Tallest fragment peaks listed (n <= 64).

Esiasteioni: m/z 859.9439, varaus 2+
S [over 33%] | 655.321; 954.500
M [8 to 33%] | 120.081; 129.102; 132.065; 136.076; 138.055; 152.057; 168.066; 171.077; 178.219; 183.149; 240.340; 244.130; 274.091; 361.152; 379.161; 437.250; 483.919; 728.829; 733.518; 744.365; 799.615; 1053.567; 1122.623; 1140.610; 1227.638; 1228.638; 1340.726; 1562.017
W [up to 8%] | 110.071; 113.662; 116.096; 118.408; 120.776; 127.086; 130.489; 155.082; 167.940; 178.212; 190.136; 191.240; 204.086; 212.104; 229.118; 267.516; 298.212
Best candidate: YSQISSVPIGYSHPAL [probable, 90%]
Modifications: none; Molecular formula: C79H119N19O24; Explained intensity: 45%; Bonds covered: 7 of 15; Taxon: Homo sapiens; Measured neutral mass: 1717.873 Da
Peak labels:
y9 954.50
internal PIGYSH 655.32
y12 isotope 1228.64
y12 1227.64
immonium Y 136.08
b3 379.16
y7 744.37
y11 1140.61
y13 1340.73
y10 1053.57
b3-H2O 361.15
y4 437.25
immonium H 110.07

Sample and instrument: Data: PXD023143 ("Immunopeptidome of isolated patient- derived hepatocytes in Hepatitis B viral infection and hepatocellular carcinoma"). The sample was taken from Homo sapiens. Recorded for this sample: extract: HLA-I bound peptides (immunoprecipitation). Enzyme: none (no digestion step). Spectra were acquired by HCD fragmentation; the instrument was Orbitrap Fusion Lumos.